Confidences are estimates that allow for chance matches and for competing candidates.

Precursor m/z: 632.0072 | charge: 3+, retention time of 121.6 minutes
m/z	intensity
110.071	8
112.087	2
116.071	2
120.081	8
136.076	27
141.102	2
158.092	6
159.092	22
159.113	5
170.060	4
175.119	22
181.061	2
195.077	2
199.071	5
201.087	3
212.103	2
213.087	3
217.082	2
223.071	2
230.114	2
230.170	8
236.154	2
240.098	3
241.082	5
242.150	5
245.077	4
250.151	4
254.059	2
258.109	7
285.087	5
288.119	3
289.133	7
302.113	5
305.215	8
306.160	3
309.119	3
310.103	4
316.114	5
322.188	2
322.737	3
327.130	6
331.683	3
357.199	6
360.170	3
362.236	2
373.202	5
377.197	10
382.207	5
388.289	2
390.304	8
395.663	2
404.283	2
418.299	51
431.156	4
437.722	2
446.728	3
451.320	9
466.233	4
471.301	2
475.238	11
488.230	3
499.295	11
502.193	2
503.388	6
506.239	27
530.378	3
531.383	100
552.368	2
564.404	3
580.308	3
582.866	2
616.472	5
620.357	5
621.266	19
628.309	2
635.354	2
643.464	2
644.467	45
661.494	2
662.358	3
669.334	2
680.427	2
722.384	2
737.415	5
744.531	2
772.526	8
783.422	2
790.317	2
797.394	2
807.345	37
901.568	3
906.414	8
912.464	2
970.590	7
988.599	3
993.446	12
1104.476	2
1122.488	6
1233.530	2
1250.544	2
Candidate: (+304.21)-LLIQESVWDEAMR
Certainty: confident, 99%
Could also be: none
Modifications: a TMTpro tag on the N-terminus; Elemental formula: C78[13C]7H137N19[15N]2O25S; Calculated monoisotopic mass: 1892.9991 Da; Protein: Aldehyde dehydrogenase family 16 member A1 (ALDH16A1, Q8IZ83); Measured neutral mass: 1893.000 Da; Order not shown by the fragments: none
Assigned peaks: {"112.09": "R-NH3 immonium", "158.09": "y1-NH3", "159.09": "W immonium", "175.12": "y1", "199.07": "internal ES-H2O", "201.09": "internal EA", "217.08": "internal ES", "230.11": "internal QE-CO", "240.10": "internal QE-H2O", "242.15": "internal IQ", "245.08": "internal DE", "258.11": "internal QE", "289.13": "y2-NH3", "302.11": "internal WD", "305.22": "tag ion", "306.16": "y2", "316.11": "internal DEA", "360.17": "y3-NH3", "377.20": "y3", "390.30": "a1", "395.66": "y6-NH3 2+", "418.30": "b1", "431.16": "internal WDE", "488.23": "y4-H2O", "502.19": "internal WDEA", "503.39": "a2", "506.24": "y4", "531.38": "b2", "616.47": "a3", "621.27": "y5", "644.47": "b3", "744.53": "a4", "772.53": "b4", "790.32": "y6-NH3", "807.35": "y6", "901.57": "b5", "906.41": "y7", "970.59": "b6-H2O", "988.60": "b6", "993.45": "y8", "1104.48": "y9-H2O", "1122.49": "y9", "1233.53": "y10-NH3", "1250.54": "y10"}

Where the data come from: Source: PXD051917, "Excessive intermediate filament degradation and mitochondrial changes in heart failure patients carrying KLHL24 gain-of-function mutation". This one is from Homo sapiens. The digest was prepared with trypsin. Mass spectrometer Orbitrap Exploris 480, fragmentation HCD.